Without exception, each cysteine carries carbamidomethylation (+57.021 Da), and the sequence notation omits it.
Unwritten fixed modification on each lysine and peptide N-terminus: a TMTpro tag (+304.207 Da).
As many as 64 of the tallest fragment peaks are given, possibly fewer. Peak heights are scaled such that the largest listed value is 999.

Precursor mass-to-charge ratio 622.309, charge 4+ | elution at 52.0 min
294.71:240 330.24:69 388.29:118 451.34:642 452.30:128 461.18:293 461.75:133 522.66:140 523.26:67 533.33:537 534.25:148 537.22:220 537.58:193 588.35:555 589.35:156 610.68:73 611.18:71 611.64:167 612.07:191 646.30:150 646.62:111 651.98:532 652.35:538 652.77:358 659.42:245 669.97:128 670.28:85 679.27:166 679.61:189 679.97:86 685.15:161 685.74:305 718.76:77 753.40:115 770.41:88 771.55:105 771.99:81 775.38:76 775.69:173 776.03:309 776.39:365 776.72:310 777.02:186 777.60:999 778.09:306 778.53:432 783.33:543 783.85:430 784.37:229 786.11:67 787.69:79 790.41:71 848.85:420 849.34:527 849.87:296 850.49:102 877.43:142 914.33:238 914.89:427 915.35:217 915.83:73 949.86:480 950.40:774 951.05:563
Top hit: LDQTDRECNEMMAHK 99%
Modified residues: only the fixed ones | Molecular formula: C89[13C]14H170N26[15N]4O34S3 | Calculated mass: 2485.2009 Da | Backbone bonds with an ion: 7 of 14 | Order not fixed by the main ion series: L1-D2, Q3-D5, R6-E10
Annotation: y2++ = 294.71 | y3++ = 330.24 | y1 = 451.34 | y1 isotope = 452.30 | b2 = 533.33 | b2 isotope = 534.25 | y10+++ = 537.58 | y2 = 588.35 | y2 isotope = 589.35 | y13+++ = 652.35 | y3 = 659.42 | b14+++ = 679.61 | b10++ = 783.33 | y4 = 790.41 | b11++ = 849.34 | b5 = 877.43 | b12++ = 914.89 | b13++ = 950.40

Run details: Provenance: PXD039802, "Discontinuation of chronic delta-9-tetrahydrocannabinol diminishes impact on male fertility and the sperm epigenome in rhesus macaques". The biological material was derived from Macaca mulatta. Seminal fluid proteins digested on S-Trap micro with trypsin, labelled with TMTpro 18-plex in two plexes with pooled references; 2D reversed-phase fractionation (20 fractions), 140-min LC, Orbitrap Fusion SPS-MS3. Recorded for this sample: run type: fraction series; material: seminal fluid; mixed conditions: pre-THC, moderate THC, heavy THC and post-discontinuation samples plus pooled reference. The peptides come from proteins digested with trypsin. Spectra were acquired on Orbitrap Fusion. Fragment tolerance: 0.5 m/z.